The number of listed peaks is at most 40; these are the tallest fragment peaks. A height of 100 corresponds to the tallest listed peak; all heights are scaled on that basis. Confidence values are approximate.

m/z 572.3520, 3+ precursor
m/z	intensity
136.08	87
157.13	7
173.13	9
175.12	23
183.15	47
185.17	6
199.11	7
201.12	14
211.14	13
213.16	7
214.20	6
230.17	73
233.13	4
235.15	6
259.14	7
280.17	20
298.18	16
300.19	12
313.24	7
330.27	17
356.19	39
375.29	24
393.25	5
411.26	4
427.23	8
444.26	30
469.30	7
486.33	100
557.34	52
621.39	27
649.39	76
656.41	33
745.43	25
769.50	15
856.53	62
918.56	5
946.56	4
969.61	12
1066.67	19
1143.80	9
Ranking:
1) (tmt)-KQYPISLVLAPTR (prob. 55%)
2) K(tmt)QYPISLVLAPTR (prob. 45%)
The doubt is over which residue is modified.
Peak assignments under the best match: Y immonium (136.08), int IS-CO (173.13), y1 (175.12), int PI-CO (183.15), int LV-CO (185.17), int PT (199.11), int IS (201.12), int PI (211.14), int LV (213.16), cleaved tag (230.17), b2-NH3++ (235.15), y2-NH3 (259.14), int PIS-H2O (280.17), int PIS (298.18), int SLV (300.19), a1 (330.27), y3-NH3 (356.19), int PISL (411.26), y4-NH3 (427.23), y4 (444.26), b2-NH3 (469.30), b2 (486.33), y5 (557.34), a3 (621.39), b3 (649.39), y6 (656.41), y7 (769.50), y8 (856.53), a6 (918.56), b6 (946.56), y9 (969.61), y10 (1066.67)

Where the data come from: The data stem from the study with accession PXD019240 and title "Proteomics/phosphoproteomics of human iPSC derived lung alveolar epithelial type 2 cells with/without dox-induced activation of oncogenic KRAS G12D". Sampled organism(s): Homo sapiens. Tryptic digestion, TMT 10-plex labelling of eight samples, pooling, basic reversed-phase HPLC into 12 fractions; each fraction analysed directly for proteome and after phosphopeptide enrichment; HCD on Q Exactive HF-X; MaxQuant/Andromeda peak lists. Conditions of this sample: strain: iPSC line with NKX2-1 GFP and SFTPC tdTomato reporters; material: iPSC-derived alveolar epithelial type 2 cells; genotype: doxycycline-inducible KRAS G12D in AAVS1; extract: whole proteome; tmt mix: doxycycline vs vehicle. Digestion protease: trypsin. Mass spectrometer: Q Exactive HF-X. Peaks come from MaxQuant's processed lists, in which most multiply charged fragments are given as 1+.